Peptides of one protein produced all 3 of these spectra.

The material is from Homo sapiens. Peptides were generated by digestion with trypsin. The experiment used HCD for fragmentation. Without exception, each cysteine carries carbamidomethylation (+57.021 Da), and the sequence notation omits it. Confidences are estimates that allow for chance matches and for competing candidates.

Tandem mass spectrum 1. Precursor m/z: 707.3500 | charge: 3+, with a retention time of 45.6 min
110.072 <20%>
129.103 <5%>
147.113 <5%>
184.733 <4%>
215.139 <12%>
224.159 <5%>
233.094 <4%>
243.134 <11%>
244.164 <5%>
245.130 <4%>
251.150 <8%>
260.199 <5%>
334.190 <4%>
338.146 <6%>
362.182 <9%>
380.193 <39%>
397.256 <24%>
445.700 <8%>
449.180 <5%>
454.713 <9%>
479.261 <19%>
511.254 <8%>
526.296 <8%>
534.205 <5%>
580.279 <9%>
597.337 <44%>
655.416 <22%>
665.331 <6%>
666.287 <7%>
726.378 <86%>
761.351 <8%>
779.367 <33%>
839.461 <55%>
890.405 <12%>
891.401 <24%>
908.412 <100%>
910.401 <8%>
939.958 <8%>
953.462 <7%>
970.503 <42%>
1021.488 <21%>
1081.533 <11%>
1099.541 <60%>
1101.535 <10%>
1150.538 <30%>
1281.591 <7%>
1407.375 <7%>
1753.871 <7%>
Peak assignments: 110.072 -> imm H | 129.103 -> y1-H2O | 147.113 -> y1 | 215.139 -> a2 | 243.134 -> b2 | 245.130 -> int ML | 251.150 -> int LH | 260.199 -> y2 | 338.146 -> int AEH | 362.182 -> b3-H2O | 380.193 -> b3 | 397.256 -> y3 | 445.700 -> b8-H2O++ | 454.713 -> b8++ | 479.261 -> b4 | 511.254 -> b9++ | 526.296 -> y4 | 597.337 -> y5 | 665.331 -> b6 | 726.378 -> y6 | 761.351 -> b7-H2O | 779.367 -> b7 | 839.461 -> y7 | 890.405 -> b8-H2O | 908.412 -> b8 | 953.462 -> y8-NH3 | 970.503 -> y8 | 1021.488 -> b9 | 1081.533 -> y9-H2O | 1099.541 -> y9 | 1150.538 -> b10 | 1281.591 -> b11
Rank 1: ELHVGENQ[+0.9840]IEMLEAEHLK
Posterior probability: 95%
Not ruled out: none found

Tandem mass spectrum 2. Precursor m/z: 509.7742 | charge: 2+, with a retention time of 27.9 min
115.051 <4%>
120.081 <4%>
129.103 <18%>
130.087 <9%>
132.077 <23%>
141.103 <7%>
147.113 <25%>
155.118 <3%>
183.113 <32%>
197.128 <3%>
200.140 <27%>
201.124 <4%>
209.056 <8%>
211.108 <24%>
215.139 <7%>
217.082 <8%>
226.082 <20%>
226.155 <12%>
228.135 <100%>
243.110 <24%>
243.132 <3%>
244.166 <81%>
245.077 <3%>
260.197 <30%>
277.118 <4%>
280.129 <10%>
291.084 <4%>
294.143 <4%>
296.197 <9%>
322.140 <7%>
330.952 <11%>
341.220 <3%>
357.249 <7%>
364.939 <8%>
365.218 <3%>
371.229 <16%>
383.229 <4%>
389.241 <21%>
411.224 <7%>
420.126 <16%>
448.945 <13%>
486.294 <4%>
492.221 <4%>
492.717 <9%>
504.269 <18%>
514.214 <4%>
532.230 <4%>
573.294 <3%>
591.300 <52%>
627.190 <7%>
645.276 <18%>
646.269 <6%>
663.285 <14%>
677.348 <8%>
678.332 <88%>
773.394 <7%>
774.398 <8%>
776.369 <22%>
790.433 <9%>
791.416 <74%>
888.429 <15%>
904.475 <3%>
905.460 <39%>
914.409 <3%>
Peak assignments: 129.103 -> y1-H2O | 130.087 -> y1-NH3 | 147.113 -> y1 | 183.113 -> int LS-H2O | 200.140 -> a2 | 201.124 -> int LS | 211.108 -> b2-NH3 | 215.139 -> int EL-CO | 217.082 -> int N[+0.9840]E-CO | 228.135 -> b2 | 243.132 -> int EL | 245.077 -> int N[+0.9840]E | 260.197 -> y2 | 341.220 -> b3 | 371.229 -> y3-H2O | 389.241 -> y3 | 411.224 -> b4-NH3 | 504.269 -> y4 | 573.294 -> y5-H2O | 591.300 -> y5 | 678.332 -> y6 | 791.416 -> y7 | 888.429 -> y8-NH3 | 905.460 -> y8
Rank 1: LNLSSN[+0.9840]ELK
Posterior probability: 99%
Not ruled out: none found

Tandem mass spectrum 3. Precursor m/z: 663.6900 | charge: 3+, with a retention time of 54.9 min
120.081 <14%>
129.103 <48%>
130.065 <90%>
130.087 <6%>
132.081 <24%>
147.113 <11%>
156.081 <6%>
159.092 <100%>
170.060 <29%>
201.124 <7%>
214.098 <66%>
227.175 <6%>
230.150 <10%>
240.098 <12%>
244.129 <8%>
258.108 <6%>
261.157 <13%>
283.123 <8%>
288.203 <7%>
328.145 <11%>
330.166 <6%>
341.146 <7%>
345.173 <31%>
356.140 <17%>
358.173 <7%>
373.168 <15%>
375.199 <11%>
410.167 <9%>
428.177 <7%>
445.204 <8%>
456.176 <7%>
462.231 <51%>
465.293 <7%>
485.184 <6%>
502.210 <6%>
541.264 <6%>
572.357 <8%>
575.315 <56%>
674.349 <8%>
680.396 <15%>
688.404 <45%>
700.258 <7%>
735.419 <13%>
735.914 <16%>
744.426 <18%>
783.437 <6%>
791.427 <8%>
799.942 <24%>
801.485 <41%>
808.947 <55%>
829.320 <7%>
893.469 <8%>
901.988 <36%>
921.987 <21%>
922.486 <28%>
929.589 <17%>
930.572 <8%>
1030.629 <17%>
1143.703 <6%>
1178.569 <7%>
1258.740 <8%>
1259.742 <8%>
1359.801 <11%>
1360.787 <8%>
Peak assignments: 129.103 -> y1-H2O | 130.087 -> y1-NH3 | 147.113 -> y1 | 159.092 -> imm W | 201.124 -> int IS | 227.175 -> int LI | 230.150 -> int TK | 240.098 -> int EQ-H2O | 244.129 -> y2-NH3 | 258.108 -> int EQ | 261.157 -> y2 | 330.166 -> int TDL | 345.173 -> a2 | 358.173 -> y3-NH3 | 373.168 -> b2 | 375.199 -> y3 | 445.204 -> y4-NH3 | 462.231 -> y4 | 465.293 -> y8++ | 502.210 -> b3 | 572.357 -> y10++ | 575.315 -> y5 | 680.396 -> y12++ | 688.404 -> y6 | 735.419 -> y13-H2O++ | 735.914 -> y13-NH3++ | 744.426 -> y13++ | 799.942 -> y14-H2O++ | 801.485 -> y7 | 808.947 -> y14++ | 829.320 -> b6-NH3 | 893.469 -> y15-NH3++ | 901.988 -> y15++ | 929.589 -> y8 | 1030.629 -> y9 | 1143.703 -> y10 | 1258.740 -> y11 | 1259.742 -> y11 isotope | 1359.801 -> y12
Rank 1: WWEQTDLTKLIISNNK
Posterior probability: 99%
Not ruled out: none found

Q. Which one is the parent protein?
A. Leucine-rich repeat-containing protein 40 (LRRC40, Q9H9A6).

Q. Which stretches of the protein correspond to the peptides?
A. WWEQTDLTKLIISNNK (78-93), LNLSSNELK (202-210), ELHVGENQIEMLEAEHLK (269-286).

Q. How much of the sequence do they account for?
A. Residues covered: 43; residues in the protein: 602; coverage: 7%.